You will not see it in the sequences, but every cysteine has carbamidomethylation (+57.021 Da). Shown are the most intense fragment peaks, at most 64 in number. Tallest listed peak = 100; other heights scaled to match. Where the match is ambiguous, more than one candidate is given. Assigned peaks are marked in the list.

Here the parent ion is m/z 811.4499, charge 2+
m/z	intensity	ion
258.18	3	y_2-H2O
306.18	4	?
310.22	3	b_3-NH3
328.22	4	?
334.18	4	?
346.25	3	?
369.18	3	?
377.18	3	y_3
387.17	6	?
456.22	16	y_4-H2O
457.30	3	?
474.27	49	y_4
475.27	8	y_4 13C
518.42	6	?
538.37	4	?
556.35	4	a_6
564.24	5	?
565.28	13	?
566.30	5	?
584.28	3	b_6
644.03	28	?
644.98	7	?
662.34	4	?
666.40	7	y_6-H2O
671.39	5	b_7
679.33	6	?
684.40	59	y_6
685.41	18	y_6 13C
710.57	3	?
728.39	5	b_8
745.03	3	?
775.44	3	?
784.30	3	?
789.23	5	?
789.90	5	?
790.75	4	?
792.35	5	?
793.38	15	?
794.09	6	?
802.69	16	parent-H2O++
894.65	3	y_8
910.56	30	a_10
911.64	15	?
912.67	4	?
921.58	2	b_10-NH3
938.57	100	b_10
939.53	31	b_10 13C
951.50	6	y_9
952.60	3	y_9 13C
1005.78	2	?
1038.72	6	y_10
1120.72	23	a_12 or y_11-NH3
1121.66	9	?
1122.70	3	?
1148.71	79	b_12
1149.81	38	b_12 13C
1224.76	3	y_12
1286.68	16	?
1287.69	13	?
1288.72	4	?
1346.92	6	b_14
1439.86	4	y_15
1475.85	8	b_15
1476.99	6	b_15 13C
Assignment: (+26)-RSGASVSGPIPLPTEK
Reliability: highly likely, 85%
Other possibilities: none of these, less likely, 15%
Modifications: an acetaldehyde adduct on the N-terminus
Calculated monoisotopic mass: 1620.8835 Da
Precursor error: +1.1 ppm
Matched intensity: 71%
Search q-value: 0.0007

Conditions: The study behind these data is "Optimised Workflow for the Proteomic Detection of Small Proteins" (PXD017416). The sample was prepared from Bacillus subtilis subsp. subtilis str. 168. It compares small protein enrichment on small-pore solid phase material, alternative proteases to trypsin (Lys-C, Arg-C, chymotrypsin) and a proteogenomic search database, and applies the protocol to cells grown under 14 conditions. Protein digestion was performed with trypsin. Fragmented using CID. Expect fragment mass errors of up to 0.5 m/z.